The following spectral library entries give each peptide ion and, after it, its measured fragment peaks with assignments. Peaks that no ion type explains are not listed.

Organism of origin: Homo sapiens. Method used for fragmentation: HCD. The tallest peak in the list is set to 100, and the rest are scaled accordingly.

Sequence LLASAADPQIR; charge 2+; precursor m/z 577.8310
159.077 2 AS internal
175.118 3 y1
199.181 44 a2
227.175 34 b2
288.203 3 y2
298.213 5 b3
496.292 3 y4-NH3
513.314 100 y4
628.341 13 y5
699.375 17 y6
770.415 12 y7
857.445 29 y8
928.483 65 y9
Estimated confidence: 99%

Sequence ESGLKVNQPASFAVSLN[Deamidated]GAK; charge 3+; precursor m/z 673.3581
147.112 9 y1
199.072 2 b2-H2O
201.122 6 y2-NH3
218.151 2 y2
226.118 10 QP internal
238.118 3 PAS-H2O internal
256.127 2 PAS internal
275.170 9 y3
307.677 9 b6 2+
369.175 2 b4-H2O
390.199 15 y4
419.724 5 b8-H2O 2+
468.248 5 b9-H2O 2+
470.271 2 KVNQ internal
503.287 2 y5
547.289 2 b11-H2O 2+
590.316 16 y6
596.338 7 b6-H2O
614.350 100 b6
689.381 13 y7
710.380 3 b7-H2O
760.421 13 y8
838.440 6 b8-H2O
839.434 6 b8-NH3
856.450 14 b8
907.487 7 y9
994.519 17 y10
1065.550 3 y11
1162.610 6 y12
Estimated confidence: 99%

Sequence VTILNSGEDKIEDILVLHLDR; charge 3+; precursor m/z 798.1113
110.072 8 imm H
173.130 27 a2
175.120 39 y1
183.114 24 b2-H2O
187.145 9 TI-CO internal
197.130 5 TI-H2O internal
199.182 7 IL-CO internal
201.124 50 b2
215.140 10 TI internal
227.177 9 IL internal
290.148 10 y2
296.198 86 b3-H2O
314.209 25 b3
315.168 6 LNS internal
327.190 9 y5 2+
376.722 7 y6 2+
403.232 20 y3
427.301 9 b4
540.292 86 y4
653.374 100 y5
707.862 22 b13 2+
731.406 9 y19 3+
731.742 20 y19 3+ iso1
752.445 72 y6
789.957 12 y13 2+
865.532 50 y7
882.982 21 y15 2+
926.502 36 y16 2+
974.507 7 y17-H2O 2+
975.013 30 y17-NH3 2+
978.616 21 y8
983.520 82 y17 2+
1040.063 54 y18 2+
1093.634 11 y9
1096.610 31 y19 2+
1222.681 33 y10
1335.778 26 y11
1414.723 20 b13
1463.852 8 y12
Estimated confidence: 99%